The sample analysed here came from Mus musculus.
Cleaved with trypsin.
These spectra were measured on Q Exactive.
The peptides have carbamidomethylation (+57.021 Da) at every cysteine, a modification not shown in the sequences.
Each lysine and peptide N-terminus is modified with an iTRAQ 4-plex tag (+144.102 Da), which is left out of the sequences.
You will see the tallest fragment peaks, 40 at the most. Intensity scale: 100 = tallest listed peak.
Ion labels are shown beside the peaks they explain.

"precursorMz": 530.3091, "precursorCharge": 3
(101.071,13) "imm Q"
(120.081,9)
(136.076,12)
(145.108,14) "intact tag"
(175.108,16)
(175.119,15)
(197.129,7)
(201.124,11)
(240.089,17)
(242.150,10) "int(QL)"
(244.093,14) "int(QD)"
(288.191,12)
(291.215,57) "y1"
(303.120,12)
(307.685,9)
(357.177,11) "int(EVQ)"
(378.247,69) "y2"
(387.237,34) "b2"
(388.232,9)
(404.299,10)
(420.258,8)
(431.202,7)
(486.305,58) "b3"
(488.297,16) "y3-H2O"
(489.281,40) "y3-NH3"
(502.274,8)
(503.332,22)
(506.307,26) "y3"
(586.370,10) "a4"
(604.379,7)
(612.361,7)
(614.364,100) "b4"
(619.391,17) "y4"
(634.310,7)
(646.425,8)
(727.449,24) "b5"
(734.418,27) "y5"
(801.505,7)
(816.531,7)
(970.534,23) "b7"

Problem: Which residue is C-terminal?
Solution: Lysine, written K.

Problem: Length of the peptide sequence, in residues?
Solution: Length: 11 residues.

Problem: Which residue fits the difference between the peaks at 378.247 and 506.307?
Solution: The match is glutamine (Q): gap 128.060, residue mass 128.059.

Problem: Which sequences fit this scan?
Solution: LEVQLQDLQSK, firm

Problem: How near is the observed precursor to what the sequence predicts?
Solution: Since the calculated m/z is 530.3098, the error works out to -1.3 ppm.

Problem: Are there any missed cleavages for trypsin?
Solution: None.